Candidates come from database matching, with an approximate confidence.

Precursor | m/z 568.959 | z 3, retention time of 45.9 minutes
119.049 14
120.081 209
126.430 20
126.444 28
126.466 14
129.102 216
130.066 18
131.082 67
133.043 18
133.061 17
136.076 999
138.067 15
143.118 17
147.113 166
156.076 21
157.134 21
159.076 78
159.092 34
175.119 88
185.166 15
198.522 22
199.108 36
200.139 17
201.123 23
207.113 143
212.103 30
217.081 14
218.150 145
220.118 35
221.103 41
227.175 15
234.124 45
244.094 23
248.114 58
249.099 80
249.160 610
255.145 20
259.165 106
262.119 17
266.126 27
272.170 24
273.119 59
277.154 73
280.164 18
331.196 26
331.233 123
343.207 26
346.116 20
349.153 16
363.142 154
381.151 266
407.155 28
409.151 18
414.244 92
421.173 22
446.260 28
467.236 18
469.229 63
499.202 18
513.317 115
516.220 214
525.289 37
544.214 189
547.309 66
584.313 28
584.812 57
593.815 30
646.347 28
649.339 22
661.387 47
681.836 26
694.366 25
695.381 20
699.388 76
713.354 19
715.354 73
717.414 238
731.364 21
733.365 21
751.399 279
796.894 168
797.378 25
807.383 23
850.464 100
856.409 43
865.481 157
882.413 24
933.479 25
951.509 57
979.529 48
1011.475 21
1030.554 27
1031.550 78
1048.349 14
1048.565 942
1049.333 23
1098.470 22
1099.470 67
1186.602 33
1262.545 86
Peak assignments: 147.113: y1 | 218.150: y2 | 331.233: y3 | 446.260: y4 | 547.309: y5 | 694.366: y6 | 751.399: y7 | 850.464: y8 | 951.509: y9 | 1048.565: y10 | 277.154: b2 | 1011.475: b9 | 129.102: y1-18 | 200.139: y2-18 | 201.123: y2-17 | 1030.554: y10-18 | 1031.550: y10-17 | 584.313: y11-18^2 | 469.229: b8-17^2 | 249.160: a2 | 199.108: PT internal | 217.081: TD internal | 244.094: DQ internal | 266.126: QH internal | 381.151: DQH internal | 407.155: YDQ internal | 421.173: GFTD internal | 544.214: YDQH internal | 120.081: F immonium | 136.076: Y immonium
Best match: LYDQHPTVGFTDLAK
Estimated probability: 0.99
Calculated monoisotopic mass: 1703.8519 Da
Cleavages seen: 11 of 14
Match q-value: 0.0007
Protein match: glutamine--fructose-6-phosphate transaminase (isomerizing) (SMACR_00314, A0A8S9A5X9)
Residues: 151-165
Species: Sordaria macrospora
Order not shown by the fragments: L1-Y2, D3-H5

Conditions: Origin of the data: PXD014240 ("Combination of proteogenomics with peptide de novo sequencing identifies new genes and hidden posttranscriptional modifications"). The sample is from Sordaria macrospora. Conditions of this sample: strain: R19027 (wild type); genotype: wild type; genome: PRJNA391581; material: mycelium; time: 7 days; medium: BMM liquid medium; method: trypsin digestion, pH 8. The protease here was trypsin.